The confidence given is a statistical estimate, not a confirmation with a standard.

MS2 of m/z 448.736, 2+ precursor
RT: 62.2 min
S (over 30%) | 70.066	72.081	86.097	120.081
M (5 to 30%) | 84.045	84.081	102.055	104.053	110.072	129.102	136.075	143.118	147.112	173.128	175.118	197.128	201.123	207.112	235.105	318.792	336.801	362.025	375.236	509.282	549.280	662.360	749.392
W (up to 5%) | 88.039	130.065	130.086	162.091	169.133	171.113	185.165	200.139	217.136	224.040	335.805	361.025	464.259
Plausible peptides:
  FSLC[+71.0371]SIR (prob. 0.99)
PTMs: propionamide on C4; Molecular formula: C39H65N11O11S; Calculated monoisotopic mass: 895.4586 Da; Matched intensity: 50%; Bond coverage: 5 of 6; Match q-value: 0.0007; Protein match: Disintegrin and metalloproteinase domain-containing protein 10 (ADAM10, O14672); Taxon: Homo sapiens; Measured neutral mass: 895.457 Da; Order not shown by the fragments: S5-I6
Matched peaks:
immonium L/I: 86.097
immonium F: 120.081
internal-SL-CO: 173.128
y1: 175.118
internal-SL: 201.123
a2: 207.112
b2: 235.105
y3: 375.236
y4: 549.280
y5: 662.360
y6: 749.392

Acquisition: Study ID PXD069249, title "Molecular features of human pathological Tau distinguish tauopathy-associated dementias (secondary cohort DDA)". Sample: Homo sapiens. enzyme=trypsin. Acquisition: HCD on Q Exactive HF.